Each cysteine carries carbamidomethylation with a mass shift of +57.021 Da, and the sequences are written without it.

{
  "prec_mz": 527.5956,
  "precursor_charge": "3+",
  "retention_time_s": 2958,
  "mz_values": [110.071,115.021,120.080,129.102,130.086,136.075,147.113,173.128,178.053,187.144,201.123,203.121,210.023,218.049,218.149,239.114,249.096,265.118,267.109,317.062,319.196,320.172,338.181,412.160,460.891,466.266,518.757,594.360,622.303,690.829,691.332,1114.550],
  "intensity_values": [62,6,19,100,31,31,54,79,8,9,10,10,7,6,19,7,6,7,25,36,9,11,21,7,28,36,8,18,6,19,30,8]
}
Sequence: SIHEYNNEKFTAK
P(correct): 0.99
Competing matches: nothing close
Elemental formula: C70H105N19O23
Theoretical neutral mass: 1579.7631 Da
Precursor mass error: +1.2 ppm
Explained intensity: 86%
Bonds covered: 8 of 12
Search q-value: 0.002
Termini: one end was not made by the enzyme
Order not fixed by the main ion series: S1-I2, Y5-E8
Marked peaks: 110.07 is H immonium | 120.08 is F immonium | 129.10 is y1-18 | 130.09 is y1-17 | 136.08 is Y immonium | 147.11 is y1 | 173.13 is a2 | 201.12 is b2 | 218.15 is y2 | 239.11 is int. HE-28 | 249.10 is int. HE-18 | 267.11 is int. HE | 319.20 is y3 | 320.17 is b3-18 | 338.18 is b3 | 460.89 is y11^3 | 466.27 is y4 | 594.36 is y5 | 622.30 is y10^2 | 690.83 is y11^2 | 691.33 is y11^2 isotope | 1114.55 is y9

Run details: Sample from Arabidopsis thaliana. Sample conditions: strain: Col-0; material: flower buds. Digestion of the proteins employed trypsin. Measurements were performed with Q Exactive as the instrument.